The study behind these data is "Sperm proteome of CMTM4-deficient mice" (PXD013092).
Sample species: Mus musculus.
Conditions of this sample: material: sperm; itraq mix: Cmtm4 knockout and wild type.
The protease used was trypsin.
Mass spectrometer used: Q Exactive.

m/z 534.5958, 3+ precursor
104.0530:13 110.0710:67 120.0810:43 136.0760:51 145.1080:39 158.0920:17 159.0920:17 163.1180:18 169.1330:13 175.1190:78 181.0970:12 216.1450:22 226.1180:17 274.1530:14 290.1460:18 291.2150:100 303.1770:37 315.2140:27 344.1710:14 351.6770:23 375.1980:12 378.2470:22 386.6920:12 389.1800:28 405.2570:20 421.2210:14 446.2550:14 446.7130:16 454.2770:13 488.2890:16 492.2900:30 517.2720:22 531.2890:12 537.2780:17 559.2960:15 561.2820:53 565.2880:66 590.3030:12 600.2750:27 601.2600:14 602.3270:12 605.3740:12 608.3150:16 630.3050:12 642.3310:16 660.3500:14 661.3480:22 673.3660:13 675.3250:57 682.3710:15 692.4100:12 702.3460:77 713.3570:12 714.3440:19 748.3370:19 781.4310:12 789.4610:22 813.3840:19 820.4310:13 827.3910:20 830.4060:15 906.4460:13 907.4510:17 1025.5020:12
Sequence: [iTRAQ4plex]-AVMDNPQHGFWR 99%
Mods: an iTRAQ 4-plex tag on the N-terminus | Intensity explained: 44% | Protein's organism: Mus musculus | Order not fixed by the main ion series: G9-W11
Ion assignments: 175.12 -> y_1, 565.29 -> y_4, 702.35 -> y_5, 351.68 -> y_5^2+, 830.41 -> y_6, 216.15 -> b_1, 315.21 -> b_2, 446.26 -> b_3, 561.28 -> b_4, 675.33 -> b_5, 158.09 -> y_1-NH3, 344.17 -> y_2-NH3, 813.38 -> y_6-NH3, 226.12 -> internal PQ, 104.05 -> Imm-M, 110.07 -> Imm-H, 120.08 -> Imm-F, 159.09 -> Imm-W, 145.11 -> whole tag